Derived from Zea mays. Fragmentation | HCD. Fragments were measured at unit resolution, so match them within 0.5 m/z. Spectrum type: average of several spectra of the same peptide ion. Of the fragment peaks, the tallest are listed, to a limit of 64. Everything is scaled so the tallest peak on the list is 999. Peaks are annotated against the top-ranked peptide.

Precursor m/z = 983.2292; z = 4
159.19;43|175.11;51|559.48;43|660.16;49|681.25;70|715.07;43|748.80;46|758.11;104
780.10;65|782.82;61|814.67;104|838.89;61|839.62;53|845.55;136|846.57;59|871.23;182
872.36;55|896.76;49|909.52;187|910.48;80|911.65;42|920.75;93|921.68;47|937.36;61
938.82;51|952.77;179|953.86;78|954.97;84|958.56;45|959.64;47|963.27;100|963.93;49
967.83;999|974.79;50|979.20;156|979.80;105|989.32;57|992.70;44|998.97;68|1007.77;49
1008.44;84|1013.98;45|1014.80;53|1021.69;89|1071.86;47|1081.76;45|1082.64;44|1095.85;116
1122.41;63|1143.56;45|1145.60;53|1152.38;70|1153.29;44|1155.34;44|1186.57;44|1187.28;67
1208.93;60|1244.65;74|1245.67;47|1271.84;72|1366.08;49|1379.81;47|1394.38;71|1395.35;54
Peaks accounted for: 175.11 y1 +R; 909.52 y7; 1143.56 y9 +PH; 758.11 y14^2+; 814.67 y15^2+ +L; 871.23 y16^2+ +I; 952.77 y17^2+ +Y; 1071.86 y19^2+ +TH; 1122.41 y20^2+ +T; 1186.57 y21^2+ +E; 959.64 b9; 1145.60 b10 +W; 1244.65 b11 +V; 780.10 b14^2+ +TNV; 1013.98 b18^2+; 1095.85 b19^2+ +Y; 1152.38 b20^2+ +I; 1394.38 b26^2+; 979.20 precursor-H2O^4+; 910.48 y7 M+1; 1245.67 b11 M+1
Proposed sequence: DATSEAIRDWVTNVETTHYILGSVAGPHPYPM[Oxidation]MVR
Chance of being right: 55%
Other possibilities: DATSEAIRDWVTNVETTHYILGSVAGPHPYPMM[Oxidation]VR - 40%
Same sequence; the site is what is uncertain.